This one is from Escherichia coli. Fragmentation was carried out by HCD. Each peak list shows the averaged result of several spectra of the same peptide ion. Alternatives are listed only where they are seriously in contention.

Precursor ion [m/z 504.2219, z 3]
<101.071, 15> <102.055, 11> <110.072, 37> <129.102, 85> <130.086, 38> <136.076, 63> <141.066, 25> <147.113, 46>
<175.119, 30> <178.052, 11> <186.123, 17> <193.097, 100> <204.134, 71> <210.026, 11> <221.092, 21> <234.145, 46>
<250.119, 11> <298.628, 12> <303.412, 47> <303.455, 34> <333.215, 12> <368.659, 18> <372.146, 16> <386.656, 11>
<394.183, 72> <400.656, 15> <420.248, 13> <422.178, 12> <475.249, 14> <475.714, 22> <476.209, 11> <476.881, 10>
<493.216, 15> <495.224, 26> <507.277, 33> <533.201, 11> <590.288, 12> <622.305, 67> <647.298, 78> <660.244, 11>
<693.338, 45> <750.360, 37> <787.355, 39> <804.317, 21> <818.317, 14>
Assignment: M(ox)LHDM(ox)TGADSSVSK - 99%
Elemental formula: C59H99N17O25S2; Theoretical neutral mass: 1509.6439 Da; Order not fixed by the main ion series: M1-M5
Assignments:
<101.071, 15>(?) <102.055, 11>(?) <110.072, 37>(H immonium) <129.102, 85>(y1-H2O) <130.086, 38>(y1-NH3) <136.076, 63>(?) <141.066, 25>(?) <147.113, 46>(y1)
<175.119, 30>(?) <178.052, 11>(?) <186.123, 17>(?) <193.097, 100>(?) <204.134, 71>(?) <210.026, 11>(?) <221.092, 21>(?) <234.145, 46>(y2)
<250.119, 11>(?) <298.628, 12>(?) <303.412, 47>(?) <303.455, 34>(?) <333.215, 12>(y3) <368.659, 18>(?) <372.146, 16>(b6-H2O²⁺) <386.656, 11>(?)
<394.183, 72>(?) <400.656, 15>(b7-H2O²⁺) <420.248, 13>(y4) <422.178, 12>(?) <475.249, 14>(?) <475.714, 22>(?) <476.209, 11>(?) <476.881, 10>(?)
<493.216, 15>(?) <495.224, 26>(?) <507.277, 33>(y5) <533.201, 11>(?) <590.288, 12>(?) <622.305, 67>(y6) <647.298, 78>(?) <660.244, 11>(b5)
<693.338, 45>(y7) <750.360, 37>(y8) <787.355, 39>(?) <804.317, 21>(?) <818.317, 14>(b7)